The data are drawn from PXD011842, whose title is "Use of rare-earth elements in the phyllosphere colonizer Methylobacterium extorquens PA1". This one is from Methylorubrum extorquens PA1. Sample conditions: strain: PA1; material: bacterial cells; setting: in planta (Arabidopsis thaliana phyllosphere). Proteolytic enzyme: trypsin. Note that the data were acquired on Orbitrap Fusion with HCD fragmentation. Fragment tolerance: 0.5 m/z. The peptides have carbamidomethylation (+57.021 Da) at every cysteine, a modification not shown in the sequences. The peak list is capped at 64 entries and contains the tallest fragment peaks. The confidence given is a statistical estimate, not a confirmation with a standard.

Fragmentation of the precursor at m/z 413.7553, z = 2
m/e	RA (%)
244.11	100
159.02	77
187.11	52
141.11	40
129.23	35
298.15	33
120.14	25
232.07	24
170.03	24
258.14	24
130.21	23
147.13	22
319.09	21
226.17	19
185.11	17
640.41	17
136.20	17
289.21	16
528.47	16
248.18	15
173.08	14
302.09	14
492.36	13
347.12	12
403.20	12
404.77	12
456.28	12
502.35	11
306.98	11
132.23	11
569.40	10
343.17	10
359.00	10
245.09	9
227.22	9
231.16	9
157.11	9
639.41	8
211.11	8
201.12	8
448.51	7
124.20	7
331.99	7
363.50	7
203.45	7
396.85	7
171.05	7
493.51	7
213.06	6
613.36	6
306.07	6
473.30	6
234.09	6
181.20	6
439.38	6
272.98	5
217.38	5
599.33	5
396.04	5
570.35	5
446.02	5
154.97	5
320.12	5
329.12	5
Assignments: y1 (147.13), y2 (244.11), y3 (343.17), y4 (456.28), y5 (569.40), y6 (640.41), b2 (187.11), b3 (258.14), y2-H2O (226.17), y4-NH3 (439.38), a2 (159.02), precursor-H2O^2 (404.77), y5 13C (570.35)
Top hit: GEAILVPK [very high, 99%]
PTMs: none; Mass error: +0.1 ppm; Intensity explained: 38%; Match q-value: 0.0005; Precursor neutral mass: 825.496 Da; Order not shown by the fragments: G1-E2